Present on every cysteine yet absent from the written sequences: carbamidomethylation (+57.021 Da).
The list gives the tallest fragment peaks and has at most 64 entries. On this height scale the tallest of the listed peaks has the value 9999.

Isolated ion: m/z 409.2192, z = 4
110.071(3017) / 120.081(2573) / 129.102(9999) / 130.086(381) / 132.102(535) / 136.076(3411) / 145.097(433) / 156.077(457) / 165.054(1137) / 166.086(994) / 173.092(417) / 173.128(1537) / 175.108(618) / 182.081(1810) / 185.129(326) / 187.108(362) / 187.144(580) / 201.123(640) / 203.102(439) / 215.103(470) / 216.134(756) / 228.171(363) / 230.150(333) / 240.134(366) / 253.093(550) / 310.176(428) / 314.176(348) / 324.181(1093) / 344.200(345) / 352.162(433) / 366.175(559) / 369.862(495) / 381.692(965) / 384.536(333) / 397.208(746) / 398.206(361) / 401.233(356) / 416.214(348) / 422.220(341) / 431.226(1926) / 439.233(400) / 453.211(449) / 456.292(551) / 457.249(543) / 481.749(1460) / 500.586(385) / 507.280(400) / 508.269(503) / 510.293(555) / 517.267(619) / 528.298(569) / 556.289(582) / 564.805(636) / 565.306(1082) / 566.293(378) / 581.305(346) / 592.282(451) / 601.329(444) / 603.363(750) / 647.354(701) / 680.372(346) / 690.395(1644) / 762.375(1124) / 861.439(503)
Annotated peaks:
| m/z | ion |
|---|---|
| 182.081 | y1 +Y |
| 310.176 | y2 +K |
| 397.208 | y3 +S |
| 510.293 | y4 +L |
| 647.354 | y5 +H |
| 324.181 | y5++ |
| 762.375 | y6 +D |
| 381.692 | y6++ |
| 861.439 | y7 +V |
| 431.226 | y7++ |
| 481.749 | y8++ +T |
| 517.267 | y9++ +A |
| 228.171 | b2 +VK |
| 601.329 | b6 |
| 422.220 | y7-H2O++ |
| 508.269 | y9-H2O++ |
| 352.162 | VDH internal |
| 366.175 | DHL internal |
| 453.211 | TVDH internal |
| 110.071 | H immonium |
| 136.076 | Y immonium |
Interpretation: VKTTGNATVDHLSKY
Match confidence: 0.80
Alternatives: IKTSGNATVDHLSKY (confidence 0.15)
More than one sequence is compatible with the scan.

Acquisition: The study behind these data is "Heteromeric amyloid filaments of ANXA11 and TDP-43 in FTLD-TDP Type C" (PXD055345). The material is from Homo sapiens. The sample: material: prefrontal cortex, sarkosyl-insoluble filament extract; clinical group: FTLD-TDP type C; extract: sarkosyl-insoluble, chymotrypsin digest; fraction: 3. Proteolytic enzyme: chymotrypsin. Fragmentation by HCD; spectra measured on Q Exactive Plus.